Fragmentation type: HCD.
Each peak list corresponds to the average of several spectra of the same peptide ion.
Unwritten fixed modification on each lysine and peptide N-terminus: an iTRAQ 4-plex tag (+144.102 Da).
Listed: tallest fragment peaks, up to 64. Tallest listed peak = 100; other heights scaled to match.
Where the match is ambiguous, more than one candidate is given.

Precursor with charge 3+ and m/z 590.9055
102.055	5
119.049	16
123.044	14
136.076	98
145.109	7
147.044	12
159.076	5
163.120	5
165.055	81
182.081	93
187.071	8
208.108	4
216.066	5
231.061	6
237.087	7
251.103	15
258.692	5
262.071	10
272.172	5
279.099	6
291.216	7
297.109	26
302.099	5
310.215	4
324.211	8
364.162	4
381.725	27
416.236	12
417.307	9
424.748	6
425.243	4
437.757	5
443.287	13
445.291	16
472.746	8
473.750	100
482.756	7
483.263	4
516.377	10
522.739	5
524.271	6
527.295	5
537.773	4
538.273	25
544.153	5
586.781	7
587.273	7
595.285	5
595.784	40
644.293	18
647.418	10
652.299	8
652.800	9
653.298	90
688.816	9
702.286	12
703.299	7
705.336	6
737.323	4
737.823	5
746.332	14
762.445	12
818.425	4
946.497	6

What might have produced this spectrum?
KVMDS(+79.97)DEDDADY (0.99)

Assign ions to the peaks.
imm(E)	102.055
imm(Y)	136.076
intact tag	145.109
int DA-CO	159.076
y1+	182.081
int DA	187.071
int DD	231.061
b2++	258.692
y2-H2O+	279.099
y2+	297.109
int DDA	302.099
b3++	324.211
b4++	381.725
b5-H3PO4++	416.236
b1+	417.307
b6-H3PO4++	473.750
b2+	516.377
b6++	522.739
b7-H3PO4++	538.273
b8-H3PO4++	595.784
b3+	647.418
b9-H3PO4++	653.298
b10-H3PO4++	688.816
b9++	702.286
b11-H3PO4++	746.332
b4+	762.445
b6-H3PO4+	946.497

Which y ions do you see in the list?
y1 and y2.

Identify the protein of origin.
Programmed cell death protein 5 (Pdcd5, P56812), residues 115 to 126.